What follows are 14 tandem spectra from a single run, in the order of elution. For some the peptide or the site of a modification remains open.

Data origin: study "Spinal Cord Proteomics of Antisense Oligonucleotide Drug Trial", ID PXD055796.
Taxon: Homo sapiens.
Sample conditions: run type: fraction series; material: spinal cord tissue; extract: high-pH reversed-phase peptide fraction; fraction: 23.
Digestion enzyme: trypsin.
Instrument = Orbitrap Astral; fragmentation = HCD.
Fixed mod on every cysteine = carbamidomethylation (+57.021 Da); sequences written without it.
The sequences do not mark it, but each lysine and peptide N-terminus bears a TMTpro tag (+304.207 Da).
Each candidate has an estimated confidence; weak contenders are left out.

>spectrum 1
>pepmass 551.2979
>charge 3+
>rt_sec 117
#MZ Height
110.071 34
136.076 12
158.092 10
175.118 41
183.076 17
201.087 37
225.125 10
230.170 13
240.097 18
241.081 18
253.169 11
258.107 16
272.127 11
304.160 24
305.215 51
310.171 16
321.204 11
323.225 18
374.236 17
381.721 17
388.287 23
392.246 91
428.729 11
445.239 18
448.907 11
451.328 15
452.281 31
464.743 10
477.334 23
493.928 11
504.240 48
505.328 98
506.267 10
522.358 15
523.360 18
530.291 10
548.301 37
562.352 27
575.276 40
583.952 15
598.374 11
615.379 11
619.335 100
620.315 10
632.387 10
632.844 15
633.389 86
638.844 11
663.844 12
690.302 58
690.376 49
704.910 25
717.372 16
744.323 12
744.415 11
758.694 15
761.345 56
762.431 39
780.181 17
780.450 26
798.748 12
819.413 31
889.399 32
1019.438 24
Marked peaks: 240.097 = internal GEA-H2O; 258.107 = internal GEA; 305.215 = cleaved tag; 381.721 = y4^2+; 451.328 = y1; 530.291 = b3-H2O; 548.301 = b3; 562.352 = y2; 615.379 = y3-H2O; 619.335 = b4; 633.389 = y3; 690.376 = b5; 744.415 = y4-H2O; 762.431 = y4; 819.413 = b6
Possible identities:
1) GGEAAEAEAE(-h2o)K (fairly high, 90%)
Theoretical neutral mass: 1650.8710 Da
Explained intensity: 31%
Backbone bonds with an ion: 8 of 10
Protein match: Metallothionein-3 (MT3, P25713)

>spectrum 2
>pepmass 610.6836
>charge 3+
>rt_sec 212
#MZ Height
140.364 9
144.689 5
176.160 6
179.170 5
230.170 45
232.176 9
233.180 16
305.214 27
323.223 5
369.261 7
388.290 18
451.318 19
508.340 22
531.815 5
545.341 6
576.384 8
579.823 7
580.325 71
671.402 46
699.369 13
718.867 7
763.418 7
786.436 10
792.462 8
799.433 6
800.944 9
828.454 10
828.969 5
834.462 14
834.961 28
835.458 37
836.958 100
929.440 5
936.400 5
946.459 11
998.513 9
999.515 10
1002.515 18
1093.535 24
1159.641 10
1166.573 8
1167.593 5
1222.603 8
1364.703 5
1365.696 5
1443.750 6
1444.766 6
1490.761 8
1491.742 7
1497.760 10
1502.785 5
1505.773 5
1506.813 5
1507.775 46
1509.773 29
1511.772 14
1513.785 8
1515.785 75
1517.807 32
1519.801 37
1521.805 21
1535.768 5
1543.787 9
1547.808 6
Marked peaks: 305.214 = cleaved tag; 369.261 = b1^2+; 451.318 = y1; 508.340 = y2; 580.325 = b4^2+; 671.402 = y3; 786.436 = y4; 929.440 = y5-NH3; 946.459 = y5; 1093.535 = y6; 1159.641 = b4
Possible identities:
1) KFCDYGK (high, 99%)
Theoretical neutral mass: 1829.0327 Da
Explained intensity: 24%
Backbone bonds with an ion: 6 of 6
Protein match: 2',3'-cyclic-nucleotide 3'-phosphodiesterase (CNP, P09543)
Specificity: one end was not made by the enzyme

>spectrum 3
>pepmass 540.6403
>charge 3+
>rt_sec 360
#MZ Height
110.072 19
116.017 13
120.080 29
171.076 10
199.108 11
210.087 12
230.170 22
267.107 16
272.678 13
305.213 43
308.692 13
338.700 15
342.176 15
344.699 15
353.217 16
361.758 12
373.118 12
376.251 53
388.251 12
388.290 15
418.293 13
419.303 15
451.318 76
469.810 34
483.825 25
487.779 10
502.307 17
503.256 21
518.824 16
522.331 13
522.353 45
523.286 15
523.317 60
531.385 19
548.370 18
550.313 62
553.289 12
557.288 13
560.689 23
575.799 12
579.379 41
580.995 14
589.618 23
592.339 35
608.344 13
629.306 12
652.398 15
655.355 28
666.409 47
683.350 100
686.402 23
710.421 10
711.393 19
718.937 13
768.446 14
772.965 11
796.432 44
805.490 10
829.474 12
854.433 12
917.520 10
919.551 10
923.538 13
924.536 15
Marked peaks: 120.080 = F immonium; 305.213 = cleaved tag; 376.251 = b1; 451.318 = y1; 522.353 = y2; 523.317 = b2; 579.379 = y3; 655.355 = a3; 666.409 = y4; 683.350 = b3; 796.432 = b4; 919.551 = y7-H2O
Possible identities:
1) AFCLGTSGAK (high, 99%)
Theoretical neutral mass: 1618.8998 Da
Explained intensity: 40%
Backbone bonds with an ion: 8 of 9
Protein match: Long-chain fatty acid transport protein 1 (SLC27A1, Q6PCB7)
Specificity: one end was not made by the enzyme

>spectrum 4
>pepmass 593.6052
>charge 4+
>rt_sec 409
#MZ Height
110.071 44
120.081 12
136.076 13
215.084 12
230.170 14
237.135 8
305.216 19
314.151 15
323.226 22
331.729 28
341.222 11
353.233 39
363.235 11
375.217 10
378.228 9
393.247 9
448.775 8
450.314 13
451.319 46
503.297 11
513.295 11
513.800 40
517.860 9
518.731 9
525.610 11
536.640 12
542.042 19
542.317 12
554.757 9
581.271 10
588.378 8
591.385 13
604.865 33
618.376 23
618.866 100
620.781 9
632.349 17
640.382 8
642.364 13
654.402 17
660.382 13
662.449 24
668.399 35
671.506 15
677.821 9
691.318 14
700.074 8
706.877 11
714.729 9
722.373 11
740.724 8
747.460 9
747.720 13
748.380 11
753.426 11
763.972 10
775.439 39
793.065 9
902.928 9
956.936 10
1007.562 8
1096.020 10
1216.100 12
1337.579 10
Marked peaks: no assignments
Possible identities: not identified

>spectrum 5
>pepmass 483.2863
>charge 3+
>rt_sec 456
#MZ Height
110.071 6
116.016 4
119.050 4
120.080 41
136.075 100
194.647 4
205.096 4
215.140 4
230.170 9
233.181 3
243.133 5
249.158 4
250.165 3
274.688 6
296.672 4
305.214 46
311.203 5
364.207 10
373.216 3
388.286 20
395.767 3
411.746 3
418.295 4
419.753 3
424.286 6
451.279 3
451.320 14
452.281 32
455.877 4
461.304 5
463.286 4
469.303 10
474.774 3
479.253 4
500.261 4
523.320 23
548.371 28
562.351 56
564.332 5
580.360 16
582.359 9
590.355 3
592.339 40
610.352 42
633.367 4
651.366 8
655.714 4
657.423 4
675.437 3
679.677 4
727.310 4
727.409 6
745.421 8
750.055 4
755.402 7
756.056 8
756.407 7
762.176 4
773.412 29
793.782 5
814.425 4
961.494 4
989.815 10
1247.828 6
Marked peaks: 120.080 = F immonium; 136.075 = Y immonium; 305.214 = cleaved tag; 419.753 = y4^2+; 424.286 = a1; 451.320 = y1; 452.281 = b1; 523.320 = b2; 562.351 = y2; 582.359 = a3; 592.339 = b3-H2O; 610.352 = b3; 657.423 = y3-H2O; 675.437 = y3; 745.421 = a4; 755.402 = b4-H2O; 773.412 = b4
Possible identities:
1) FASYIE(-h2o)K (medium, 80%)

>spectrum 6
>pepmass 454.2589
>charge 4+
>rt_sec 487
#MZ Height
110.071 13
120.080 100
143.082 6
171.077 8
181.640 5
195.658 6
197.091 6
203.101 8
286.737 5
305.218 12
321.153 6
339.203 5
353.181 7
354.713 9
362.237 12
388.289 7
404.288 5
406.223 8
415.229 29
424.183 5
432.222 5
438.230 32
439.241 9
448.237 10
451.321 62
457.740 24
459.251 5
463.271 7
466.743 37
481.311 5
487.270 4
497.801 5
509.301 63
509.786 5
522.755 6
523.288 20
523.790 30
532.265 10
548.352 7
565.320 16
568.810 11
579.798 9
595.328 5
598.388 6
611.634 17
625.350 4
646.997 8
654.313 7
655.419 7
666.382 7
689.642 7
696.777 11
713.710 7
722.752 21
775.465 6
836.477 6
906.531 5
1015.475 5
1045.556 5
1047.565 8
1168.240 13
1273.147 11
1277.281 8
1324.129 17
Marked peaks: no assignments
Possible identities: unidentified

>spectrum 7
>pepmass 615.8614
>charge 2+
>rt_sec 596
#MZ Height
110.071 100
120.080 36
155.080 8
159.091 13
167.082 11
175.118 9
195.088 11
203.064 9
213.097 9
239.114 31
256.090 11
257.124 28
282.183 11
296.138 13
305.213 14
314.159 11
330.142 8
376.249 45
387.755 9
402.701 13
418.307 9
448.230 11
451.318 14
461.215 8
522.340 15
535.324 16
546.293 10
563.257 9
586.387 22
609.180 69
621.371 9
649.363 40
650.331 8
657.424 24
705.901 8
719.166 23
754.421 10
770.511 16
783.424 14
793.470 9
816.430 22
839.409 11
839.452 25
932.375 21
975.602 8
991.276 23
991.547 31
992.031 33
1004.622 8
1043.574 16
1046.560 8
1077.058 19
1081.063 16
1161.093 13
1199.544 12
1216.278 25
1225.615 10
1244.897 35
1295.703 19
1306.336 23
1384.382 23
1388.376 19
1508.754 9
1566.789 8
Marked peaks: 110.071 = H immonium; 120.080 = F immonium; 239.114 = y2-H2O; 257.124 = y2; 282.183 = internal PLA; 296.138 = y3-H2O; 305.213 = cleaved tag; 376.249 = b1; 461.215 = y4; 586.387 = b3; 657.424 = b4; 770.511 = b5
Possible identities:
1) APLALFGHT (high, 98%)
Theoretical neutral mass: 1229.7093 Da
Explained intensity: 29%
Backbone bonds with an ion: 5 of 8
Protein match: Microtubule-associated protein 2 (MAP2, P11137)
Specificity: one end was not made by the enzyme

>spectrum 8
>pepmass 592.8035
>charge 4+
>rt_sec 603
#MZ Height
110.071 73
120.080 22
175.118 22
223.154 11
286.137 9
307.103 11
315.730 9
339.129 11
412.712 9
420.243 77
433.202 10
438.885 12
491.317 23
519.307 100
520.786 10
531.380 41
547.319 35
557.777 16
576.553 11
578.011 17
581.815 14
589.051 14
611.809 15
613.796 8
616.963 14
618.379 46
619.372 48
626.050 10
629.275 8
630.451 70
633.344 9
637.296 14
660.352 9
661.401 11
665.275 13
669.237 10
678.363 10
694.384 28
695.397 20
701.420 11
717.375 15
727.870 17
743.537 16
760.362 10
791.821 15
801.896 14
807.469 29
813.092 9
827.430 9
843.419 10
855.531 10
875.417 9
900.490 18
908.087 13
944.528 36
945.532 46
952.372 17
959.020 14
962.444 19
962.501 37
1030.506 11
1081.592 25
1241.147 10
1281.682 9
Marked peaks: 110.071 = H immonium; 120.080 = F immonium; 175.118 = y1; 420.243 = b1; 491.317 = a2; 519.307 = b2; 547.319 = y5; 576.553 = precursor-CH4SO^4+; 616.963 = y15^3+; 618.379 = b3; 694.384 = y6; 727.870 = y12-NH3^2+; 801.896 = y13^2+; 807.469 = y7; 875.417 = y14^2+; 944.528 = y8; 945.532 = y8 13C; 1081.592 = y9
Possible identities:
1) DVVM(ox)MENFHHIFATLSR picked at isotope +1 (medium, 80%)
2) DVVMM(ox)ENFHHIFATLSR picked at isotope +1 (very low, 15%)
Positional isomers that this scan does not fully resolve.
Protein match: Exocyst complex component 1 (EXOC1, Q9NV70)

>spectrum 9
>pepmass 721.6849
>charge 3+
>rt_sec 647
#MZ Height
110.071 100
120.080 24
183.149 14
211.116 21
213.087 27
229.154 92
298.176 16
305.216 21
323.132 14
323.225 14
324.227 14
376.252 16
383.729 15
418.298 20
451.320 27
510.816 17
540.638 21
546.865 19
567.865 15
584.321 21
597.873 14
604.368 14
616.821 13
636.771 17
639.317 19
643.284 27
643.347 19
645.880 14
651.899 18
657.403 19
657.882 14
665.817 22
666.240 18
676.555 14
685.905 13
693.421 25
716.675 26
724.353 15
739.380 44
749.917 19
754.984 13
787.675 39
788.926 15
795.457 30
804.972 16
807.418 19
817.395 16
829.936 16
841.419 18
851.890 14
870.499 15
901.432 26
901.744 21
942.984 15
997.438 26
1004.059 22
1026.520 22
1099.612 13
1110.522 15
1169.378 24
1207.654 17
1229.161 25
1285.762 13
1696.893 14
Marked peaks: 110.071 = H immonium; 120.080 = F immonium; 229.154 = y2; 305.216 = cleaved tag; 376.252 = b1; 665.817 = b9-H2O^2+; 724.353 = b10^2+; 851.890 = b13-H2O^2+; 901.432 = b14-H2O^2+; 997.438 = b6; 1110.522 = b7
Possible identities:
1) AFEDDDITHVEGSVDPI (medium, 75%)

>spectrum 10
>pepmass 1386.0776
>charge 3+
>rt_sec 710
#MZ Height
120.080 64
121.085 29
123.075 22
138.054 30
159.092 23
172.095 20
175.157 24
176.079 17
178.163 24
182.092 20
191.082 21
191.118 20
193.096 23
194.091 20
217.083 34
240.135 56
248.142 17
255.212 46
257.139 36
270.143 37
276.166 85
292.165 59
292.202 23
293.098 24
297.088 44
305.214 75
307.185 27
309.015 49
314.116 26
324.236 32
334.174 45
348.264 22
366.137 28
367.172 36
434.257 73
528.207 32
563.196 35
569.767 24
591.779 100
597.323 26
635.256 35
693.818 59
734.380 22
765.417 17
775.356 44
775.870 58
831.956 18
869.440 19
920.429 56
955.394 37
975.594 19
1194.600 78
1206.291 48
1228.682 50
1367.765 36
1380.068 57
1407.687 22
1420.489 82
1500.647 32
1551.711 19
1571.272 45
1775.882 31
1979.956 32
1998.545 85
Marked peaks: 120.080 = F immonium; 159.092 = W immonium; 305.214 = cleaved tag; 334.174 = internal GYI; 434.257 = b1; 591.779 = b7^2+; 597.323 = b2; 693.818 = b9^2+; 734.380 = b3; 775.356 = b10^2+; 1380.068 = precursor-NH3^3+; 1979.956 = b14
Possible identities:
1) EYHYGNNFGYIVAFKPFDGEEWKK picked at isotope +1 (medium, 75%)

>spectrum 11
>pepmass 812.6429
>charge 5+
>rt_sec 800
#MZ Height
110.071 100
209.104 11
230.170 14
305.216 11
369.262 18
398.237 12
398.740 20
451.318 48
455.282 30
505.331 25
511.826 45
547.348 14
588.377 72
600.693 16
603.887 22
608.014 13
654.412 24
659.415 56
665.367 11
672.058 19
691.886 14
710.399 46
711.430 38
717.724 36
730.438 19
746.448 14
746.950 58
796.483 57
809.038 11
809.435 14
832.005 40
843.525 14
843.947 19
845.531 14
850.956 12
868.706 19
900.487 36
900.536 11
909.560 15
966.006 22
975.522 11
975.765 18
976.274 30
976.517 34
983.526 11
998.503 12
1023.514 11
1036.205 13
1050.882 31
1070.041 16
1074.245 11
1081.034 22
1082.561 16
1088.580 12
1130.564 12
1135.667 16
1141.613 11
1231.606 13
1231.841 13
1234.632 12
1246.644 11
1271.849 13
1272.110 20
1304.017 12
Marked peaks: 110.071 = H immonium; 209.104 = internal AH; 305.216 = cleaved tag; 369.262 = b1^2+; 398.740 = y4^2+; 451.318 = y1; 455.282 = y5^2+; 511.826 = b4^2+; 547.348 = b5^2+; 588.377 = y2; 600.693 = b12^3+; 603.887 = b6^2+; 654.412 = b7^2+; 659.415 = y3; 672.058 = b14^3+; 691.886 = y10^2+; 711.430 = b8^2+; 717.724 = b15^3+; 746.950 = b9^2+; 796.483 = y4; 809.038 = precursor-H2O^5+; 832.005 = b11^2+; 900.536 = b12^2+; 909.560 = y5; 983.526 = b23^3+; 1023.514 = y16^2+; 1050.882 = b25^3+; 1081.034 = y17^2+; 1088.580 = b26^3+; 1130.564 = y18^2+; 1141.613 = b16^2+; 1234.632 = y20^2+
Possible identities:
1) KVADALTNAVAHVDDMPNALSALSDLHAHK + a sodium ion in place of a proton (+21.982 Da) (site open) (fairly high, 90%)
Protein match: Hemoglobin subunit alpha (HBA1, P69905)

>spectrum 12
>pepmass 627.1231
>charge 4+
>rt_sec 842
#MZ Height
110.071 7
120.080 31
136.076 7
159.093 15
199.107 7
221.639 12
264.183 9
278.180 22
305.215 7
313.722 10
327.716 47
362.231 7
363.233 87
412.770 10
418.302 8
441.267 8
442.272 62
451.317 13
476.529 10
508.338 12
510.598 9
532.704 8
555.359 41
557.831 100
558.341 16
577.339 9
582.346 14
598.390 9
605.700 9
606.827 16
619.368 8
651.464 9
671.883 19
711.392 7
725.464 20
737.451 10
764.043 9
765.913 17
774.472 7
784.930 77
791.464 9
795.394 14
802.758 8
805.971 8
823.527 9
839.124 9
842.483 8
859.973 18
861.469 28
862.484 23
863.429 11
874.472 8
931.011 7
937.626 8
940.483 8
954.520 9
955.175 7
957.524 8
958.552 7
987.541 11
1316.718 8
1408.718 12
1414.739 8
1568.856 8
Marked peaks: 110.071 = H immonium; 120.080 = F immonium; 221.639 = b1^2+; 278.180 = b2^2+; 305.215 = cleaved tag; 327.716 = b3^2+; 363.233 = b4^2+; 412.770 = b5^2+; 442.272 = b1; 451.317 = y1; 508.338 = y2; 555.359 = b2; 606.827 = y8-NH3^2+; 619.368 = y3-NH3; 671.883 = y9^2+; 725.464 = b4; 784.930 = y11^2+; 1568.856 = y11
Possible identities:
1) HIVAVLPEIDPVLFQGK, carrying a sodium ion in place of a proton (+21.982 Da) at an undetermined site (fairly high, 90%)
Protein match: N-acetyl-D-glucosamine kinase (NAGK, Q9UJ70)

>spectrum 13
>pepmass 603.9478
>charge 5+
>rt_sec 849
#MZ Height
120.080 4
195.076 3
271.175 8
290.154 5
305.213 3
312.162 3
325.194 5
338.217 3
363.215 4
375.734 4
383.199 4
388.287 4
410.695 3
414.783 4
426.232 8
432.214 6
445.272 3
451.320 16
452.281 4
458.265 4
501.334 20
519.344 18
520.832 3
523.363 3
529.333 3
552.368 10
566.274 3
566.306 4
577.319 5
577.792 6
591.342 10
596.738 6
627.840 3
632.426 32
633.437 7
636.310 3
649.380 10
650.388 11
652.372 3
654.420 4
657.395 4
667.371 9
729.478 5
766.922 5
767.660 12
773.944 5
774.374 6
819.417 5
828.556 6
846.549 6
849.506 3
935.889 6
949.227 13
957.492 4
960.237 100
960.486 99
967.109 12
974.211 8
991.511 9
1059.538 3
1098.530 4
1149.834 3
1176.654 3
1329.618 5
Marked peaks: 120.080 = F immonium; 305.213 = cleaved tag; 325.194 = y3-H2O^2+; 426.232 = internal PVQT; 451.320 = y1; 501.334 = b2-H2O; 519.344 = b2; 552.368 = y2; 632.426 = b3; 649.380 = y3-H2O; 650.388 = y3-H2O 13C; 729.478 = b4; 828.556 = b5; 849.506 = y5-H2O
Possible identities:
1) ITIPVQTFSN(deam)LQIRETSLDTK picked at isotope +2 (medium, 65%)
2) ITIPVQTFSNLQ(deam)IRETSLDTK picked at isotope +2 (very low, 20%)
Protein match: Glial fibrillary acidic protein (GFAP, P14136)

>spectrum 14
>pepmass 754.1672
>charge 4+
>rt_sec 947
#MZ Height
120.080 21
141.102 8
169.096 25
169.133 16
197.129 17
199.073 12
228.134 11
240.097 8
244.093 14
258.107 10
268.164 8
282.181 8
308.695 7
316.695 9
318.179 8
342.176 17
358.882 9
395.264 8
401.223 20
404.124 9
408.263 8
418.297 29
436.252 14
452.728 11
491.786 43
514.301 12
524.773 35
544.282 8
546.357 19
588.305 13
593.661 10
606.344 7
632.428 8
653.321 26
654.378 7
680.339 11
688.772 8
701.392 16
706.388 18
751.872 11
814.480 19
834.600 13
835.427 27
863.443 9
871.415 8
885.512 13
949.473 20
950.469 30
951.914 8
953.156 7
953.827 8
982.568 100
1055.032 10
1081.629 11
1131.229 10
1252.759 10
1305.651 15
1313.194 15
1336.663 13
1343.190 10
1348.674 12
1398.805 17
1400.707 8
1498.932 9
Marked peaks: 120.080 = F immonium; 141.102 = internal PA-CO; 169.096 = internal PA; 169.133 = internal PV-CO; 197.129 = internal PV; 228.134 = internal VQ; 240.097 = internal QE-H2O; 244.093 = internal EN; 258.107 = internal QE; 268.164 = internal VPA; 282.181 = internal PAI; 318.179 = internal FGI; 342.176 = y3-NH3; 395.264 = internal PAII; 404.124 = internal CEN; 418.297 = b1; 491.786 = y9^2+; 514.301 = internal PVFGI; 546.357 = b2; 588.305 = y5; 701.392 = y6; 706.388 = b3; 814.480 = y7; 835.427 = b4; 885.512 = y8; 949.473 = b5; 950.469 = b5 13C; 982.568 = y9; 1081.629 = y10; 1305.651 = b8; 1398.805 = y13; 1400.707 = b9-H2O
Possible identities:
1) LQCENVQEIPVFGIVPAIIQTPSR picked at isotope +1 (high, 99%)
Theoretical neutral mass: 3011.6439 Da
Explained intensity: 62%
Backbone bonds with an ion: 13 of 23
Protein match: Disintegrin and metalloproteinase domain-containing protein 9 (ADAM9, Q13443)